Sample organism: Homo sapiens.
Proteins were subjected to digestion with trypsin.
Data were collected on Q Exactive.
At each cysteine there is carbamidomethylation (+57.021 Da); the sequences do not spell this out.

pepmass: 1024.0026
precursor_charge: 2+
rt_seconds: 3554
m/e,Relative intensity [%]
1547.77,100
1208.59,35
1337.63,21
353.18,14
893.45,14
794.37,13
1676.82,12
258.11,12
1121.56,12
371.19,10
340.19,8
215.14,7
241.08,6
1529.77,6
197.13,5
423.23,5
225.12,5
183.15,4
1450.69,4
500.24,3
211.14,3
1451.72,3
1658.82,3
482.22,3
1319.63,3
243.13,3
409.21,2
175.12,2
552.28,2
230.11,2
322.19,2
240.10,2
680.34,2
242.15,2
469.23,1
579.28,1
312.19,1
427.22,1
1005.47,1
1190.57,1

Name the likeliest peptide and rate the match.
EIQEPLESVEVNQETFR [very strong]

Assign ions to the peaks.
y1 +R 175.12 | y2 +F 322.19 | y3 +T 423.23 | y4 +E 552.28 | y5 +Q 680.34 | y6 +N 794.37 | y7 +V 893.45 | y9 +VE 1121.56 | y10 +S 1208.59 | y11 +E 1337.63 | y13 +PL 1547.77 | y14 +E 1676.82 | b2 +EI 243.13 | b3 +Q 371.19 | b4 +E 500.24 | y8-NH3 1005.47 | y10-H2O 1190.57 | y11-H2O 1319.63 | y13-H2O 1529.77 | y14-H2O 1658.82 | b2-H2O 225.12 | b3-H2O 353.18 | b4-H2O 482.22 | b5-H2O 579.28 | a2 215.14 | int(PL-CO) 183.15 | int(PL) 211.14 | int(QE-CO) 230.11 | int(QE-H2O) 240.10 | int(IQ) 242.15 | int(QE) 258.11 | int(EPL) 340.19 | int(EPLE) 469.23

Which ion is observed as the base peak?
What appears at m/z 1547.77 is y13, namely the last 13 residues (PLESVEVNQETFR), charge 1+.

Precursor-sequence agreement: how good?
0.0 ppm, based on a calculated m/z of 1024.0026.

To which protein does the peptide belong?
Nestin (NES, P48681), residues 866 to 882.

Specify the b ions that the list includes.
b2, b3 and b4.